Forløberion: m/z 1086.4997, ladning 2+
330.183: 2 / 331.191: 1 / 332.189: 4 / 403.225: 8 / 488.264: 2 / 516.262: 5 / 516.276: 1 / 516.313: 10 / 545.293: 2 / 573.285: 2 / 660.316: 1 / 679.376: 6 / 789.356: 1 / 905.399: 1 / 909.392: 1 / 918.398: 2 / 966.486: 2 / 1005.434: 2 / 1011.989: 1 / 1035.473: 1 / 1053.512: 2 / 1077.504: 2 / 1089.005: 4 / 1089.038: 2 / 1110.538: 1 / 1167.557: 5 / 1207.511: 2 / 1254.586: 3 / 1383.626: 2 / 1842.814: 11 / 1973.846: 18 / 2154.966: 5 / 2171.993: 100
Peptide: VVMWGSEESGGSSEAYLAANK (confidence 99%)
Modifications: none
Calculated monoisotopic mass: 2170.9841 Da
Error: +0.3 ppm
Bonds covered: 15 of 20
Protein: Carboxypeptidase Q (CCNA_02627, A0A0H3CB13)
Residues: 316-336
Stretches of unproven order: S13-A15, A19-K21
Peak labels: 2171.99 -> precursor | 1973.85 -> y19 | 1842.81 -> y18 | 516.31 -> y5 | 403.23 -> y4 | 679.38 -> y6 | 1167.56 -> y12 | 516.26 -> b4 | 332.19 -> y3 | 1254.59 -> y13 | 488.26 -> a4 | 1005.43 -> b9 | 330.18 -> b3 | 573.29 -> b5 | 1383.63 -> y14 | 918.40 -> b8 | 1053.51 -> y10 | 966.49 -> y9 | 1077.50 -> precursor-H2O²⁺ | 789.36 -> b7 | 1110.54 -> y11 | 660.32 -> b6

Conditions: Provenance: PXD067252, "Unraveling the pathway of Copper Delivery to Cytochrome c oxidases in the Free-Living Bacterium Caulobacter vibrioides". Sample source (organism): Caulobacter vibrioides NA1000. Experimental condition: strain: NA1000; material: whole cells. The protein sample was treated with trypsin for digestion. MS/MS acquired on timsTOF Pro.